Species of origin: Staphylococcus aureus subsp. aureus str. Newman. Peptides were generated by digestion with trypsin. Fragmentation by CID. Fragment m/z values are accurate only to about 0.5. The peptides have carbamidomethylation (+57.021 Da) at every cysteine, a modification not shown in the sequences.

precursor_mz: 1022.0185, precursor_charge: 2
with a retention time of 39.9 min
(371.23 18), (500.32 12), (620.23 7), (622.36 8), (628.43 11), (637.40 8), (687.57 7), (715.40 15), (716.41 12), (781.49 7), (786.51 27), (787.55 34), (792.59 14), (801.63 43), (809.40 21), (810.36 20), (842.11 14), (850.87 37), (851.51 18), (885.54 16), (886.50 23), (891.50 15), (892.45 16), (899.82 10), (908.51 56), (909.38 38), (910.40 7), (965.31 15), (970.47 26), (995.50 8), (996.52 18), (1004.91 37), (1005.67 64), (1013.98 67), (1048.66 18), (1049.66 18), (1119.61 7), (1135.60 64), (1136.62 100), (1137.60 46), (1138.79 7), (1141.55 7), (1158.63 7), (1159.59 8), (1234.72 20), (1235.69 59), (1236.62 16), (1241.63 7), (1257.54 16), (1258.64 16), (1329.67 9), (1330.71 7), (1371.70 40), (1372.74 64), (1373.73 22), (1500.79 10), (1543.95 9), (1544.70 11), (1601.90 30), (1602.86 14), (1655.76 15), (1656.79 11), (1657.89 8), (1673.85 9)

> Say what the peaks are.
1013.98 is parent-NH3^2, 1135.60 is y(10), 908.51 is b(8), 1371.70 is y(12), 909.38 is b(8) isotope, 850.87 is y(15)^2, 786.51 is y(7), 809.40 is b(7), 1234.72 is y(11), 371.23 is y(3), 1048.66 is y(9), 885.54 is y(8), 1257.54 is b(11), 1655.76 is b(15)-NH3, 715.40 is y(6), 891.50 is b(8)-NH3, 965.31 is y(17)^2, 500.32 is y(4), 1656.79 is b(15)-NH3 isotope, 628.43 is y(5), 1543.95 is b(14), 995.50 is b(9), 781.49 is a(7), 1141.55 is b(10)-NH3, 1158.63 is b(10)

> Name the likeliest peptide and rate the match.
1. NNDVTQHVSYVASKEPVR (prob. 99%)